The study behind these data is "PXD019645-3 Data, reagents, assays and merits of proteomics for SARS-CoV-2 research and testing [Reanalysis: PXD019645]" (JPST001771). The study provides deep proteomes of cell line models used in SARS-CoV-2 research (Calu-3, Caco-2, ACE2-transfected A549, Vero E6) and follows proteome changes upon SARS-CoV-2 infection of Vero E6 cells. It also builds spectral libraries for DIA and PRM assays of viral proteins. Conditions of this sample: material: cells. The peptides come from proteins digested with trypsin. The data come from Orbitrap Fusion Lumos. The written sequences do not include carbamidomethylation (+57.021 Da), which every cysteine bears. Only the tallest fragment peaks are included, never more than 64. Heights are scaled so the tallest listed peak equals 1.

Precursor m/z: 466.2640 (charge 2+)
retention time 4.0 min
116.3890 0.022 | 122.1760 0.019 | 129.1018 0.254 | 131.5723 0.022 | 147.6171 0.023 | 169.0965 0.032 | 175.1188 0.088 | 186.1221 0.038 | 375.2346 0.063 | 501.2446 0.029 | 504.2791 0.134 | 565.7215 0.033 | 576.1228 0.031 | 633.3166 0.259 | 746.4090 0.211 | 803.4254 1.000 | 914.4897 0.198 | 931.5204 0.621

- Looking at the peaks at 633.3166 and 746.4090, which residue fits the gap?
  The residue mass of leucine or isoleucine (L/I) is 113.0841, which matches the gap of 113.0924.

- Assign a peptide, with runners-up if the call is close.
  KGIEESLR
Conf.: 99%

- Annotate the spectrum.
  b2-NH3	169.0965
y1	175.1188
b2	186.1221
y3	375.2346
y4	504.2791
y5	633.3166
y6	746.4090
y7	803.4254
precursor	931.5204